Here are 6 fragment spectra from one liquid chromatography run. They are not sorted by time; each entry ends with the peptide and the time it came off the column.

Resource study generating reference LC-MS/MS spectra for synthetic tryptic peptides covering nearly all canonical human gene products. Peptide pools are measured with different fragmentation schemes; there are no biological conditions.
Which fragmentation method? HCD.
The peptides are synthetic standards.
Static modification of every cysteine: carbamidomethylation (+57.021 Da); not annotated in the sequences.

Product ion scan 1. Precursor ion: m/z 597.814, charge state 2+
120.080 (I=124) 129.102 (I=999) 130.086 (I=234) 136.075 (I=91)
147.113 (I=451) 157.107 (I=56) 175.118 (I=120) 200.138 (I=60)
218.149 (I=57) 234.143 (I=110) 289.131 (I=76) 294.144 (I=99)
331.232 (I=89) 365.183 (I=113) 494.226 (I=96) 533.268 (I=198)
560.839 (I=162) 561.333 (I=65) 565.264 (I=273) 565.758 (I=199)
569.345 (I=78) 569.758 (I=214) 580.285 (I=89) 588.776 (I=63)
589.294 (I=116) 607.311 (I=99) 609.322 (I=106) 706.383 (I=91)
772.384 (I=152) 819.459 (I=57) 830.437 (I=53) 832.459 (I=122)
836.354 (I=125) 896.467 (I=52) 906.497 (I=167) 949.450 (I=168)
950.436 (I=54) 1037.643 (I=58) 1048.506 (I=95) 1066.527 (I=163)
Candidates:
1. KCSIVIEMSK - 99%
Ions assigned: 129.102 y1-H2O | 130.086 y1-NH3 | 147.113 y1 | 234.143 y2 | 289.131 b2 | 365.183 y3 | 494.226 y4 | 589.294 parent-NH3++ | 607.311 y5 | 706.383 y6 | 819.459 y7 | 830.437 b7 | 906.497 y8 | 1048.506 b9 | 1066.527 y9
Elution time: 28.2 minutes

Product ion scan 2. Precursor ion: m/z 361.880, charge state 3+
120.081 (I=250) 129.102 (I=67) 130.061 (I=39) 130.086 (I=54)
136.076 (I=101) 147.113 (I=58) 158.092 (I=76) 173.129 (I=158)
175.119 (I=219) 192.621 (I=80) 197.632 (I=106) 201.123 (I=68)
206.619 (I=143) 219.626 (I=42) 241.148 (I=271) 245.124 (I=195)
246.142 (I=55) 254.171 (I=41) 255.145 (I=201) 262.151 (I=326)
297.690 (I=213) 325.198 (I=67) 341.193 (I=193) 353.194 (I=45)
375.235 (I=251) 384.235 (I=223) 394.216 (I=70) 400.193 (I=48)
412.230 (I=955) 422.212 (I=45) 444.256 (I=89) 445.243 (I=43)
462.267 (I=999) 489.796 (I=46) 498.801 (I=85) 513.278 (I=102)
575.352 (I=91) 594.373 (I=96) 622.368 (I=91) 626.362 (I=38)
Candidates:
1. SPRAPLSLSR - 99%
Ions assigned: 158.092 y1-NH3 | 173.129 int LS-CO | 175.119 y1 | 201.123 int LS | 206.619 b4++ | 245.124 y2-NH3 | 246.142 b5-H2O++ | 255.145 b5++ | 262.151 y2 | 325.198 int PRA | 341.193 b3 | 375.235 y3 | 384.235 a4 | 394.216 b4-H2O | 412.230 b4 | 444.256 y4-H2O | 445.243 y4-NH3 | 462.267 y4 | 489.796 y9-H2O++ | 498.801 y9++ | 575.352 y5 | 594.373 a6 | 622.368 b6
Elution time: 24.8 minutes

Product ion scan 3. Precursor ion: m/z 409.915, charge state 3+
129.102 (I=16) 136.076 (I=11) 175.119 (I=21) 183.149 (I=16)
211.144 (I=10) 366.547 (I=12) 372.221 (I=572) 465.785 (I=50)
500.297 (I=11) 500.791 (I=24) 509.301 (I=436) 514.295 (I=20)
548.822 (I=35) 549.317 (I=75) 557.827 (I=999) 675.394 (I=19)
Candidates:
1. IPSVRPFKQR - 99%
Ions assigned: 175.119 y1 | 183.149 a2 | 211.144 b2 | 372.221 y9+++ | 465.785 y7++ | 500.297 y8-H2O++ | 500.791 y8-NH3++ | 509.301 y8++ | 548.822 y9-H2O++ | 549.317 y9-NH3++ | 557.827 y9++ | 675.394 y5
Elution time: 22.2 minutes

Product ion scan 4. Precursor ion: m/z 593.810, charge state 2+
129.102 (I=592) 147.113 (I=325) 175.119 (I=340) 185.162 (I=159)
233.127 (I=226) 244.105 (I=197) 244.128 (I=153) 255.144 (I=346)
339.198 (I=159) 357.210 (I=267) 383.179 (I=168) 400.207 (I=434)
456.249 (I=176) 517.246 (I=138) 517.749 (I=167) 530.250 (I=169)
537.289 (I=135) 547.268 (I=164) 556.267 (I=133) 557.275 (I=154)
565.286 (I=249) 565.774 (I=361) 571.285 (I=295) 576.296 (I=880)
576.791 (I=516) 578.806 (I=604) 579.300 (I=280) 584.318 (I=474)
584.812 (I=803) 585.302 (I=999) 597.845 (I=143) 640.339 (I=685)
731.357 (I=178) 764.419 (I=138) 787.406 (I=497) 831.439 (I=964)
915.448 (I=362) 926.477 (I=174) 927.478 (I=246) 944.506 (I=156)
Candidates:
1. GWRFPSPSPR - 99%
Ions assigned: 175.119 y1 | 244.105 b2 | 255.144 y2-NH3 | 383.179 b3-NH3 | 400.207 b3 | 456.249 y4 | 530.250 b4-NH3 | 547.268 b4 | 565.286 y9++ | 584.812 parent-H2O++ | 585.302 parent-NH3++ | 640.339 y6 | 731.357 b6 | 787.406 y7 | 915.448 b8 | 926.477 y8-NH3
Elution time: 32.6 minutes

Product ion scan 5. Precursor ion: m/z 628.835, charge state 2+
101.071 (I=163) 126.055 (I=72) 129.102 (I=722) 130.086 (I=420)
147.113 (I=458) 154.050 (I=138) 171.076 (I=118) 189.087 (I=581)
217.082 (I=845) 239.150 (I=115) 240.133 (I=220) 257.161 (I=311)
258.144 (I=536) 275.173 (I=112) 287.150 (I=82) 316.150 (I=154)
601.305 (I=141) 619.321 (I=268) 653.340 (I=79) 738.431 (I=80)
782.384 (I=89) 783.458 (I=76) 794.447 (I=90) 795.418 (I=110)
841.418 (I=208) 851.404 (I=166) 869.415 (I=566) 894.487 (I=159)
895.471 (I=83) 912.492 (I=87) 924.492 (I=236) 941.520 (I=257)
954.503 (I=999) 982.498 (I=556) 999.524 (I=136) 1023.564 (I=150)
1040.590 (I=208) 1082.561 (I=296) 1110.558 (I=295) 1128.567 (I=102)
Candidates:
1. SEVFRYSLQK - 99%
Ions assigned: 101.071 immonium Q | 129.102 y1-H2O | 130.086 y1-NH3 | 147.113 y1 | 189.087 a2 | 217.082 b2 | 257.161 y2-H2O | 258.144 y2-NH3 | 275.173 y2 | 316.150 b3 | 601.305 b5-H2O | 619.321 b5 | 782.384 b6 | 794.447 y6 | 841.418 a7 | 851.404 b7-H2O | 869.415 b7 | 924.492 y7-NH3 | 941.520 y7 | 954.503 a8 | 982.498 b8 | 1023.564 y8-NH3 | 1040.590 y8 | 1082.561 a9 | 1110.558 b9
Elution time: 29.2 minutes

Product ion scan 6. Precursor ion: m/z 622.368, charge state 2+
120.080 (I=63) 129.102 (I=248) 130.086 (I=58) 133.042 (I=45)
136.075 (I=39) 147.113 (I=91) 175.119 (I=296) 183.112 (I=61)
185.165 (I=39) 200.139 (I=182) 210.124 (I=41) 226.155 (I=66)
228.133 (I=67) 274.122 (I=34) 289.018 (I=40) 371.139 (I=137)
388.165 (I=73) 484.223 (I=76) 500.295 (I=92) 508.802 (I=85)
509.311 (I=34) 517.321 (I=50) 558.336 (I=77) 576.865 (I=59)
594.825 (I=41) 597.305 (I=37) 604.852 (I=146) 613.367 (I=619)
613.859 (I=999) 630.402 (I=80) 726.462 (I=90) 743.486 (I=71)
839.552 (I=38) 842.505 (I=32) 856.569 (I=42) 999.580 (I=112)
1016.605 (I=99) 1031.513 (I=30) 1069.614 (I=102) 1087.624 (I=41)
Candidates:
1. QVCLLLSVRR - 99%
Ions assigned: 133.042 immonium C(cam) | 175.119 y1 | 200.139 a2 | 210.124 b2-H2O | 228.133 b2 | 274.122 int CL | 371.139 b3-NH3 | 388.165 b3 | 484.223 b4-NH3 | 500.295 y4-NH3 | 508.802 y8++ | 517.321 y4 | 558.336 y9++ | 597.305 b5-NH3 | 613.367 parent-H2O++ | 613.859 parent-NH3++ | 630.402 y5 | 726.462 y6-NH3 | 743.486 y6 | 839.552 y7-NH3 | 856.569 y7 | 999.580 y8-NH3 | 1016.605 y8 | 1069.614 b9
Elution time: 36.7 minutes